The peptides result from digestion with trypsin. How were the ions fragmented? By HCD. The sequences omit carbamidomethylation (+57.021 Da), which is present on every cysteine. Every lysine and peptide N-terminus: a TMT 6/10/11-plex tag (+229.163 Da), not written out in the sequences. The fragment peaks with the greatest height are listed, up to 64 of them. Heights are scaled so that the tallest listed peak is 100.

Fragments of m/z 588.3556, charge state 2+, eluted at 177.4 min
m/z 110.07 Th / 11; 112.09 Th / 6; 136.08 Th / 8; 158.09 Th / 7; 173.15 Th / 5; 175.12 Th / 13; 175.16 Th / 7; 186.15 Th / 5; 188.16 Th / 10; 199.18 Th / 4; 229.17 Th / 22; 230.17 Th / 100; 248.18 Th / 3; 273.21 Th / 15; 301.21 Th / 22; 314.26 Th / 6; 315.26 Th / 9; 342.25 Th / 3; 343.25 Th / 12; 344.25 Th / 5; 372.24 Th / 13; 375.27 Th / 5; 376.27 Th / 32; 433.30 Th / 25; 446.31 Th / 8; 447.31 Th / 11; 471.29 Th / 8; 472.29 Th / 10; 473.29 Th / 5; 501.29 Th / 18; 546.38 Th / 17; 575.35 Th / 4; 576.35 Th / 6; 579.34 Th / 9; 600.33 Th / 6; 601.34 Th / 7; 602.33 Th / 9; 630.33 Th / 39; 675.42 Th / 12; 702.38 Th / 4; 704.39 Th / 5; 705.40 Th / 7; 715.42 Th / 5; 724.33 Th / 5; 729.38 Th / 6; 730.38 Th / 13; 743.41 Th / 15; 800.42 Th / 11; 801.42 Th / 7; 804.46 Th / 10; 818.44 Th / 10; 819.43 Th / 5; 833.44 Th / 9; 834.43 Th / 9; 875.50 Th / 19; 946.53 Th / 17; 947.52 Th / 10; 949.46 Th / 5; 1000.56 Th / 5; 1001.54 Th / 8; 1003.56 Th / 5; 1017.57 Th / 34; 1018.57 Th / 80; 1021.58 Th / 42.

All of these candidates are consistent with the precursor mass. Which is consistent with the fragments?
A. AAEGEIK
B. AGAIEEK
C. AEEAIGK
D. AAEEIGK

AAEEIGK, listed as D.

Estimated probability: 99%
Ion assignments: 230.17 = whole tag, 273.21 = a1, 301.21 = b1, 344.25 = a2, 372.24 = b2, 376.27 = y1, 433.30 = y2, 473.29 = a3, 501.29 = b3, 546.38 = y3, 579.34 = prec-H2O^2+, 602.33 = a4, 630.33 = b4, 675.42 = y4, 715.42 = a5, 743.41 = b5, 800.42 = b6, 804.46 = y5, 875.50 = y6